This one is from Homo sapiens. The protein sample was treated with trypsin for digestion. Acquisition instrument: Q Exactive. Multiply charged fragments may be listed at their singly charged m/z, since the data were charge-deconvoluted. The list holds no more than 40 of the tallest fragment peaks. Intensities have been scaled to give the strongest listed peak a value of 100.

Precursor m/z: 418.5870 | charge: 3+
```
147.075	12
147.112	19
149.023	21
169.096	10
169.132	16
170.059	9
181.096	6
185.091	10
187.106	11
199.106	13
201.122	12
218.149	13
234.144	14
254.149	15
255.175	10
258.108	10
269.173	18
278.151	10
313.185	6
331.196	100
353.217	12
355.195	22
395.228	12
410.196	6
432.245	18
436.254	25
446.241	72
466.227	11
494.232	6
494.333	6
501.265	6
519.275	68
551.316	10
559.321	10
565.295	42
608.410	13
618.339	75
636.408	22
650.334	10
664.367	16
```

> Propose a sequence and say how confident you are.
- IKPTPVVSTPSK - 99%

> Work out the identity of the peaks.
y1 (147.112) | y2 (234.144) | y3 (331.196) | y4 (432.245) | y5 (519.275) | y6 (618.339) | b5++ (269.173) | b6 (636.408) | y3-H2O (313.185) | y5-H2O (501.265) | a6 (608.410) | internal VS-H2O (169.096) | internal PT-H2O (181.096) | internal PS (185.091) | internal VS (187.106) | internal PT (199.106) | internal PTPV (395.228)

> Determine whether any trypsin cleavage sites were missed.
None.

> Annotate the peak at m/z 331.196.
m/z 331.196 = y3; the last 3 residues (PSK), charge 1+.

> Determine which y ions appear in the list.
y1, y2, y3, y4, y5 and y6.